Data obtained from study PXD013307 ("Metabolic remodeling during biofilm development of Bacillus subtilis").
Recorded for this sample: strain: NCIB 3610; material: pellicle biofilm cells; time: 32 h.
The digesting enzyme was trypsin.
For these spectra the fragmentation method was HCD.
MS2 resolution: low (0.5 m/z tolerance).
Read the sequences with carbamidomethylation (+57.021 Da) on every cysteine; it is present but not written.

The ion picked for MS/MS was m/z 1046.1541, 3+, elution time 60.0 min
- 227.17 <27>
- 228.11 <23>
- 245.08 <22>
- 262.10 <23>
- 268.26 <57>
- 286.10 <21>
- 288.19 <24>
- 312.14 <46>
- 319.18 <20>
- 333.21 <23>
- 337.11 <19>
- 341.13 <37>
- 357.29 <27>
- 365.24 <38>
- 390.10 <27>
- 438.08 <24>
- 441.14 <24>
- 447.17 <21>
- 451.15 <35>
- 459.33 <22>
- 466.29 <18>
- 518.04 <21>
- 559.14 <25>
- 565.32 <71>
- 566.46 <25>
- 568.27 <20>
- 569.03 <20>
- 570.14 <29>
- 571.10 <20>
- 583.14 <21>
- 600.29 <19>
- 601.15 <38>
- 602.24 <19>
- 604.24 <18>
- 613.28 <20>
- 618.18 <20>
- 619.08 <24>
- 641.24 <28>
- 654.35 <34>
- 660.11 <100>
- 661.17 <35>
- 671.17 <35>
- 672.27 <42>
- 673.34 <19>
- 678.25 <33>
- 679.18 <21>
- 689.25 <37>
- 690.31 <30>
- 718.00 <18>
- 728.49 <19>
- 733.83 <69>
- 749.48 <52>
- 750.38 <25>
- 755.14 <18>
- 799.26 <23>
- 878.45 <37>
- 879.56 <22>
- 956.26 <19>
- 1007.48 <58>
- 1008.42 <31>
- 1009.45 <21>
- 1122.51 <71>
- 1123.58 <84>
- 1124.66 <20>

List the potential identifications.
1. ATIANM[Oxidation]APEYGATCGFFPVDEEALNYLR (prob. 0.99)

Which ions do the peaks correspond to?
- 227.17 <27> n/a
- 228.11 <23> n/a
- 245.08 <22> n/a
- 262.10 <23> n/a
- 268.26 <57> n/a
- 286.10 <21> b3
- 288.19 <24> y2
- 312.14 <46> n/a
- 319.18 <20> n/a
- 333.21 <23> n/a
- 337.11 <19> n/a
- 341.13 <37> n/a
- 357.29 <27> b4
- 365.24 <38> n/a
- 390.10 <27> n/a
- 438.08 <24> n/a
- 441.14 <24> n/a
- 447.17 <21> n/a
- 451.15 <35> y3
- 459.33 <22> n/a
- 466.29 <18> n/a
- 518.04 <21> n/a
- 559.14 <25> n/a
- 565.32 <71> y4
- 566.46 <25> y4 iso1
- 568.27 <20> n/a
- 569.03 <20> n/a
- 570.14 <29> n/a
- 571.10 <20> n/a
- 583.14 <21> n/a
- 600.29 <19> b6-H2O
- 601.15 <38> n/a
- 602.24 <19> n/a
- 604.24 <18> n/a
- 613.28 <20> n/a
- 618.18 <20> b6
- 619.08 <24> n/a
- 641.24 <28> n/a
- 654.35 <34> n/a
- 660.11 <100> n/a
- 661.17 <35> n/a
- 671.17 <35> n/a
- 672.27 <42> b7-NH3
- 673.34 <19> b7-NH3 iso1
- 678.25 <33> y5
- 679.18 <21> n/a
- 689.25 <37> b7
- 690.31 <30> n/a
- 718.00 <18> n/a
- 728.49 <19> n/a
- 733.83 <69> n/a
- 749.48 <52> y6
- 750.38 <25> y6 iso1
- 755.14 <18> n/a
- 799.26 <23> n/a
- 878.45 <37> y7
- 879.56 <22> y7 iso1
- 956.26 <19> n/a
- 1007.48 <58> y8
- 1008.42 <31> y8 iso1
- 1009.45 <21> n/a
- 1122.51 <71> y9
- 1123.58 <84> n/a
- 1124.66 <20> n/a